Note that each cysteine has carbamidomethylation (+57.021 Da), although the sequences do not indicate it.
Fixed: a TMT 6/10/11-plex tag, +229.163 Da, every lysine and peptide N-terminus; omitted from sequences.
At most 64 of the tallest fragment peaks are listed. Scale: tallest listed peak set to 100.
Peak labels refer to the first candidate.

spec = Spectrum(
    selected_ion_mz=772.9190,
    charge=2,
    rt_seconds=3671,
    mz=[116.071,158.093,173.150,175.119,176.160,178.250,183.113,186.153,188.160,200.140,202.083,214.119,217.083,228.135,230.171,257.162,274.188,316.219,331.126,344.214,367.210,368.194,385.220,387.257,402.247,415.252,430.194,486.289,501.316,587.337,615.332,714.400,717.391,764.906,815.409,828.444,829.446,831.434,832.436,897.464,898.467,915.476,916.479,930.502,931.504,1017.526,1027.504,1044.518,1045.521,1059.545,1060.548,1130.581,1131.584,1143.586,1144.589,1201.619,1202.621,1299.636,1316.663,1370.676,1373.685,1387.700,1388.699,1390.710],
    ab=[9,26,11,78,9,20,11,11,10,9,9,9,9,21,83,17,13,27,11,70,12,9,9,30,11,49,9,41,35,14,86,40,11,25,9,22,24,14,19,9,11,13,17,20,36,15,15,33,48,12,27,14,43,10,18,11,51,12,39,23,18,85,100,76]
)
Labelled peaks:
y1 175.119
y2 274.188
y3 402.247
y4 501.316
y6 717.391
y7 831.434
y8 930.502
y9 1059.545
y10 1130.581
y11 1201.619
b1 344.214
b2 415.252
b3 486.289
b4 615.332
b5 714.400
b6 828.444
b7 915.476
b8 1044.518
b9 1143.586
y1-NH3 158.093
y2-NH3 257.162
y3-NH3 385.220
b7-H2O 897.464
a1 316.219
a2 387.257
a4 587.337
VQ-CO internal 200.140
NS internal 202.083
VN internal 214.119
SE internal 217.083
VQ internal 228.135
NSE internal 331.126
EVNS internal 430.194
intact tag 230.171
Putative peptide: NAAEVNSEVQVR
Confidence in the match: confident
PTMs: only the fixed ones
Explained intensity: 52%
Protein: ABC transporter substrate-binding protein (Dhaf_2828, B8FXD3)
Neutral mass: 1543.823 Da
Stretches of unproven order: none

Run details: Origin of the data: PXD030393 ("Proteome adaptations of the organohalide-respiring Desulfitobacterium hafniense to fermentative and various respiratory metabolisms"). The sample was prepared from Desulfitobacterium hafniense DCB-2. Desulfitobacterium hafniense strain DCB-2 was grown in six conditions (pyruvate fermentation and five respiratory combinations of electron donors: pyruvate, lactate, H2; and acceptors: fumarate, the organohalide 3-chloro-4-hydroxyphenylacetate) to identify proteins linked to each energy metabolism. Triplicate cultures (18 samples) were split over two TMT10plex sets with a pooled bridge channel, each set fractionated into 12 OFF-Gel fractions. Conditions of this sample: strain: DCB-2; material: cells; extract: OFF-Gel peptide fraction; fraction: 02. The digestion used trypsin. The instrument was Orbitrap Fusion Lumos, and the fragmentation method was HCD.